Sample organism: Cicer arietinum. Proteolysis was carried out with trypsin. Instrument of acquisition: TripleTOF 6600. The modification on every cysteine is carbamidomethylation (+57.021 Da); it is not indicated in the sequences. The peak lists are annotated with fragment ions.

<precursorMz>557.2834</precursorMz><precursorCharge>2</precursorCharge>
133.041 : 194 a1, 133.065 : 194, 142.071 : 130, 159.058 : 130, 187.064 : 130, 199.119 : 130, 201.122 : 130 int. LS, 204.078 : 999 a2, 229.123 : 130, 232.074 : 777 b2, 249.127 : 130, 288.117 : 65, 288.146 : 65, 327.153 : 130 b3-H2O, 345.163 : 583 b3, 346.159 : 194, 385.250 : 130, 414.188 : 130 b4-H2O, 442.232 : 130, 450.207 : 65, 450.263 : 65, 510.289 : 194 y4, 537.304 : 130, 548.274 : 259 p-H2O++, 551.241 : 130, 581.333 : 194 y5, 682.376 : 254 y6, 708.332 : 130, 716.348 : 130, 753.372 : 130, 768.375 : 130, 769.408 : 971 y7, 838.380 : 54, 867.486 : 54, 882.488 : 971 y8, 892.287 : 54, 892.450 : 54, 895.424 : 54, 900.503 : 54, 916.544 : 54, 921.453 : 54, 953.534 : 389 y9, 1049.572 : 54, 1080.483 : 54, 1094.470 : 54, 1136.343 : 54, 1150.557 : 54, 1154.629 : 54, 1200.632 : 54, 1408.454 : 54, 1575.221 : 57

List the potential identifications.
1) CALSTATVYK - secure

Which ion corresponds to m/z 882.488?
The ion observed at m/z 882.488 is y8. It represents the last 8 residues (LSTATVYK), charge 1+.